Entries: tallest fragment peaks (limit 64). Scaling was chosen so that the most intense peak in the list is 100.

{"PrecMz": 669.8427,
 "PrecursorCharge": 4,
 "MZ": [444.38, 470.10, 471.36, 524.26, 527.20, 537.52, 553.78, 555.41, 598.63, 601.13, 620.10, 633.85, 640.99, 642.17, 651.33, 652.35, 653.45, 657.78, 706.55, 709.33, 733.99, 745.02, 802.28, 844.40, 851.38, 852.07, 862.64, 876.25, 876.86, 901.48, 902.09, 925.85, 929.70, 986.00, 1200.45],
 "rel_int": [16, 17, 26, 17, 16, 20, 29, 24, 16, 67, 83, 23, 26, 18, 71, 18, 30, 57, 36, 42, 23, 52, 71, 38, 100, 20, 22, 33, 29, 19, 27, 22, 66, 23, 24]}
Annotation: 706.55 (y6) | 709.33 (y13++) | 537.52 (b10++) | 802.28 (b15++) | 851.38 (b16++) | 601.13 (b17+++) | 929.70 (b18++) | 620.10 (b18+++) | 986.00 (b19++) | 733.99 (b21+++) | 1200.45 (b23++) | 844.40 (b24+++)
Ranking:
* AKEAMDKGELVSDDLVVGIIDEAMK	99%
Modifications: none
Calculated mass: 2675.3398 Da
Explained intensity: 49%
Bond coverage: 10 of 24
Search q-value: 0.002

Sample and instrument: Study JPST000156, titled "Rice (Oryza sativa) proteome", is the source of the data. The biological source of the sample is Oryza sativa. Sample conditions: material: undifferentiated cultured cells; extract: tryptic digest. The proteins underwent trypsin digestion. Spectra from LTQ Orbitrap. Low-resolution MS/MS; allow 0.5 m/z on fragment masses.